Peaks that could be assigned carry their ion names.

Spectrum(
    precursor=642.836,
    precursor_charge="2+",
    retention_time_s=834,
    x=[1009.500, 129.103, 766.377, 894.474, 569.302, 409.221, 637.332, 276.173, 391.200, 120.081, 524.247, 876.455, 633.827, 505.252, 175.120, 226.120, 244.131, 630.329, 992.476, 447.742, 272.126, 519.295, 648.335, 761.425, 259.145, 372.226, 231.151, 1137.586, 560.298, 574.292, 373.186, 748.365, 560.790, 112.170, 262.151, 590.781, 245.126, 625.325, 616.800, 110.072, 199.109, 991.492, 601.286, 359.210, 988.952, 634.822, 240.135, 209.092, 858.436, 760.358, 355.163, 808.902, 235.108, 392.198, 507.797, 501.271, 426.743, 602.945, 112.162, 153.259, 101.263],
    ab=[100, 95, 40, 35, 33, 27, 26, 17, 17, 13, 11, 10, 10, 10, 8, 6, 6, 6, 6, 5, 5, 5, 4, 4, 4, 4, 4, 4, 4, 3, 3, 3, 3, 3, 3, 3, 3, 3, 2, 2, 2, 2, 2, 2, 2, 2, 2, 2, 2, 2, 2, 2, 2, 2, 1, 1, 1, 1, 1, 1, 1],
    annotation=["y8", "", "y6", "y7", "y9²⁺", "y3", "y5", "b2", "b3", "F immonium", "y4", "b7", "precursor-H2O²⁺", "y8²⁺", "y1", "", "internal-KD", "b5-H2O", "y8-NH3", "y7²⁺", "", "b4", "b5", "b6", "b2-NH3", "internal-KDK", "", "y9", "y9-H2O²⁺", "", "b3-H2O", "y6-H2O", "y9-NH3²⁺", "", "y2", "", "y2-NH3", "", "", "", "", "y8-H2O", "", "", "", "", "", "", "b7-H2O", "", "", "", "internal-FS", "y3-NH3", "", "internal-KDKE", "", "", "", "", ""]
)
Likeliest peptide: FKDKELDFSR (99%)
Modifications: none; Calculated monoisotopic mass: 1283.6510 Da; Matched intensity: 74%; Cleavages seen: 9 of 9; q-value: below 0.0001; From protein: Periplasmic oligopeptide-binding protein (DEACI_1014, A0A8S0WWL1); Protein positions: 285-294; Taxon: Acididesulfobacillus acetoxydans; Measured neutral mass: 1283.657 Da; Stretches of unproven order: none

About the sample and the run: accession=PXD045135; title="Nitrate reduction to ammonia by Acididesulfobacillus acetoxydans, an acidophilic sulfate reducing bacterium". Material from Acididesulfobacillus acetoxydans was analysed. Proteolysis was carried out with trypsin. Spectra were acquired by HCD fragmentation; the instrument was Orbitrap Exploris 480.